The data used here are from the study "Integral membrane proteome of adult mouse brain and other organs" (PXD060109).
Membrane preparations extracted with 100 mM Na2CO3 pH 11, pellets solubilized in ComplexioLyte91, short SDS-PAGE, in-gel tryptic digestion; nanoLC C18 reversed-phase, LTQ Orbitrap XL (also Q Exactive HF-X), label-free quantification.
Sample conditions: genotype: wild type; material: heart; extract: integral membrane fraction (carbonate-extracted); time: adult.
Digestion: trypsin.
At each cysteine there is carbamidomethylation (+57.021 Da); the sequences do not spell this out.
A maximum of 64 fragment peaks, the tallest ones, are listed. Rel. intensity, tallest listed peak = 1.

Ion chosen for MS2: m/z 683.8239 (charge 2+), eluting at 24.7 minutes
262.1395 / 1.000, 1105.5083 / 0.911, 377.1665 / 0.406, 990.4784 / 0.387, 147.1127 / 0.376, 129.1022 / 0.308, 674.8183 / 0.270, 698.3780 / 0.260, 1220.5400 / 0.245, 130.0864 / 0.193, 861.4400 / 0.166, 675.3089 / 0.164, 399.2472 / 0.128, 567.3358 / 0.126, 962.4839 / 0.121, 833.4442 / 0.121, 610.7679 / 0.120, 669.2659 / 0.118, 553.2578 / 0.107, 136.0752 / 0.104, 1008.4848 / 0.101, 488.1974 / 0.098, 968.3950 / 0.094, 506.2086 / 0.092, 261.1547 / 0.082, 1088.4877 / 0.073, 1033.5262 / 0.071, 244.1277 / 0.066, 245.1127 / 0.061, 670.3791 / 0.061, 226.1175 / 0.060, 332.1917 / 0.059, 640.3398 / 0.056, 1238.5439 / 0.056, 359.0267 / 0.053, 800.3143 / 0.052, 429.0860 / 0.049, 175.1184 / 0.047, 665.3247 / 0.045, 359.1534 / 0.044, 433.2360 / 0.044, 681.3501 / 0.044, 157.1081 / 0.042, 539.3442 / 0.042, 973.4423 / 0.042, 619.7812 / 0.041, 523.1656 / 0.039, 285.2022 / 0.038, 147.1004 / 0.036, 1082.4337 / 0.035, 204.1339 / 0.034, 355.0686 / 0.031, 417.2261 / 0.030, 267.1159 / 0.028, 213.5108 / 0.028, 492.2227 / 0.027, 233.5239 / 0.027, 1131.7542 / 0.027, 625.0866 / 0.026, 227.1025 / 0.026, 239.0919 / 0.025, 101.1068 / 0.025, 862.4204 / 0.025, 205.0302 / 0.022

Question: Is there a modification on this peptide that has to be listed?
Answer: Yes. Modification entry: deamidation on N9.

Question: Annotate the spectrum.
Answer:
147.1127 y1
262.1395 y2
377.1665 y3
506.2086 y4
669.2659 y5
800.3143 y6
968.3950 y8
1082.4337 y9
285.2022 b2
399.2472 b3
567.3358 b5
698.3780 b6
861.4400 b7
990.4784 b8
1105.5083 b9
553.2578 b9^2+
1220.5400 b10
610.7679 b10^2+
129.1022 y1-H2O
130.0864 y1-NH3
244.1277 y2-H2O
245.1127 y2-NH3
359.1534 y3-H2O
488.1974 y4-H2O
681.3501 b6-NH3
973.4423 b8-NH3
1088.4877 b9-NH3
539.3442 a5
670.3791 a6
833.4442 a7
962.4839 a8
674.8183 prec-H2O^2+
675.3089 prec-NH3^2+
523.1656 YEN[Deamidated]D internal
101.1068 immonium K
136.0752 immonium Y

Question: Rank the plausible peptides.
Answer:
#1 RKNPAMYEN[Deamidated]DK (0.99)

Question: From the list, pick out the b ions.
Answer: b2, b3, b5, b6, b7, b8, b9 and b10.